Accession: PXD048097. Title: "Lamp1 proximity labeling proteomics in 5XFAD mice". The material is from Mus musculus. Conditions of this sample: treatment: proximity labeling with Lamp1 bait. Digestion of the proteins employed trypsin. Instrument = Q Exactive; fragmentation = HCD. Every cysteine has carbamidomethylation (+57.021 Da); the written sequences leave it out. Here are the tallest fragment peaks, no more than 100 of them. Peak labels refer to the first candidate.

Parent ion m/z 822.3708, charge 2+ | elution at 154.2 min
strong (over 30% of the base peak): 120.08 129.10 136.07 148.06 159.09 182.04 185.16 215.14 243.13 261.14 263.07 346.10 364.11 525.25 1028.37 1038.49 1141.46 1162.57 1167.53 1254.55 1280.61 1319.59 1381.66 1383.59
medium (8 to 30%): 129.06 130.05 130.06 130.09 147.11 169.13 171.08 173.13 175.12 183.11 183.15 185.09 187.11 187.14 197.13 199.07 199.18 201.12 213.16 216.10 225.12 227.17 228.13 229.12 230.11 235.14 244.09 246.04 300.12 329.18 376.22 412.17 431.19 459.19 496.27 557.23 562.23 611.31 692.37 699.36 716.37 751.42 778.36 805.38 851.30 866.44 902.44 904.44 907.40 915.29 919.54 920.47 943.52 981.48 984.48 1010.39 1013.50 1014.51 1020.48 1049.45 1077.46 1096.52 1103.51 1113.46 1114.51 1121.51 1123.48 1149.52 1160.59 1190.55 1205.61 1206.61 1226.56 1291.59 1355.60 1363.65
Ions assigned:
y1-H2O: 130.05
y1: 148.06
b2-CH4SO: 199.07
y2-H2O: 243.13
y2: 261.14
b2: 263.07
b3-CH4SO: 300.12
b3-H2O: 346.10
b3: 364.11
y3: 412.17
b4-H2O: 459.19
y4: 525.25
y6: 751.42
y7: 866.44
y8: 981.48
y9-H2O: 1020.48
y9: 1038.49
y10-H2O: 1149.52
y10: 1167.53
y11: 1280.61
b12-CH4SO: 1319.59
y12-H2O: 1363.65
y12: 1381.66
b12: 1383.59
Leading candidate: DM[Oxidation]TLEGDDLILEIE plus a sodium ion in place of a proton (+21.982 Da), site not determined (confidence 0.90)
Measured neutral mass: 1642.727 Da